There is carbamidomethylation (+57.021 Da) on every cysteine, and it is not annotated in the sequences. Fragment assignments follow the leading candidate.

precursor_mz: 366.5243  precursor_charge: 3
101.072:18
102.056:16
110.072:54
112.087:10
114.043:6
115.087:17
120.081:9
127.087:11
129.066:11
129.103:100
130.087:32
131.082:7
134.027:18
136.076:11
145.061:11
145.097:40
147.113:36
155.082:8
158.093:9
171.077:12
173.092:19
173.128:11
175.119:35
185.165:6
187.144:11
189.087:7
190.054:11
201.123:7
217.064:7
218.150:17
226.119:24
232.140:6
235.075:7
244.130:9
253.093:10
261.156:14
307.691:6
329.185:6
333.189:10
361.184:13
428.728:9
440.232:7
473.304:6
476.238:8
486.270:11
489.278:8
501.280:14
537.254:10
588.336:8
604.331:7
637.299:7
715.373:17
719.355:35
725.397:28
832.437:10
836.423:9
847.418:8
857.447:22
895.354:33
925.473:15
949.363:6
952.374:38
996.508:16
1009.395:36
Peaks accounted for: 147.113 y1 +K, 261.156 y2 +N, 131.082 y2 2+, 473.304 y4 +LV, 588.336 y5 +D, 725.397 y6 +H, 925.473 y8 +AE, 996.508 y9 +A, 173.092 b2 +TA, 244.130 b3 +A, 129.103 y1-H2O, 130.087 y1-NH3, 836.423 y7-H2O, 155.082 b2-H2O, 226.119 b3-H2O, 145.097 a2, 102.056 imm(E), 110.072 imm(H)
Best match: TAAEHDLVNK, probability 0.99
Elemental formula: C46H76N14O17 | Monoisotopic mass: 1096.5513 Da | Precursor error: -0.2 ppm | Share of listed intensity explained: 42% | Bond coverage: 8 of 9 | Source protein: ODAD1 central coiled coil region domain-containing protein (Tb07.10C21.340, Q582I1) | Location: 312-321 | Taxon: Trypanosoma brucei | Order taken from the database: L7-V8

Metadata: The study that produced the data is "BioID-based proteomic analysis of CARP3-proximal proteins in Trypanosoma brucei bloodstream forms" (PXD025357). This one is from Trypanosoma brucei. The sample: material: cells; time: bloodstream form. Proteins were proteolysed with trypsin. The mass spectrometer used for acquisition was Q Exactive. Fragments with a clear isotope pattern were recalculated as singly charged ions.